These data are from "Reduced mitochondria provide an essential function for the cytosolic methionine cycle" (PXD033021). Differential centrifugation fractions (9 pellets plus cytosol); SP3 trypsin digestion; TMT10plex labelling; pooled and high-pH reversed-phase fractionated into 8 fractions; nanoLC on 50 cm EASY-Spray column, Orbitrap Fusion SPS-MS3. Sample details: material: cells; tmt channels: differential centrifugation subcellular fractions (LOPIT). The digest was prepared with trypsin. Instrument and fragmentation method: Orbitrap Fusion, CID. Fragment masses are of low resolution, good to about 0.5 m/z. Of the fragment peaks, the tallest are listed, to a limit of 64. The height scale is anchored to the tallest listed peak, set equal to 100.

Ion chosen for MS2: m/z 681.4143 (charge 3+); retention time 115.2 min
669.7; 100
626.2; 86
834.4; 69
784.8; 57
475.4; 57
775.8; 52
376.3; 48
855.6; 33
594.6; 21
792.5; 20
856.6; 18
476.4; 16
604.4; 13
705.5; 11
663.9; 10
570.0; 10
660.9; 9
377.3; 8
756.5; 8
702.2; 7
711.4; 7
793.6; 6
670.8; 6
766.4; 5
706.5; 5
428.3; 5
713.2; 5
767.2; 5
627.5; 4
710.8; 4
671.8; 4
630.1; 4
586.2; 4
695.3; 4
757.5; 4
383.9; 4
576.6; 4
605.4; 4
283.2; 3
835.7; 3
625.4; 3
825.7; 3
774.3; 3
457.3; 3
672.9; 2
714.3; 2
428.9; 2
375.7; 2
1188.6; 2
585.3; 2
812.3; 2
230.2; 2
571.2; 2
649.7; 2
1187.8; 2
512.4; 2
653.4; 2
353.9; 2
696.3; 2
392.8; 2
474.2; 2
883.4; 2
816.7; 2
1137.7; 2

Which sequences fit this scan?
[+229.1629]-QVITIAPANLSTEVK[+229.1629]
Match confidence: 0.99

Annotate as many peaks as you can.
376.3 [y1], 377.3 [y1 isotope], 457.3 [b2], 475.4 [y2], 476.4 [y2 isotope], 594.6 [y9^2], 604.4 [y3], 605.4 [y3 isotope], 626.2 [b10^2], 630.1 [y10^2], 669.7 [b11^2], 705.5 [y4], 706.5 [y4 isotope], 775.8 [b13-H2O^2], 784.8 [b13^2], 792.5 [y5], 834.4 [b14^2], 855.6 [b6], 856.6 [b6 isotope], 1137.7 [b9], 1187.8 [y9]

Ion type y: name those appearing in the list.
y1, y2, y3, y4, y5, y9 and y10.

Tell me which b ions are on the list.
b2, b6, b9, b10, b11, b13 and b14.

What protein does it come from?
Elongation factor 1-alpha (PAPYR_8223, A0ABQ8UB07), residues 272 to 286; it is shared, with other genes numbering 1.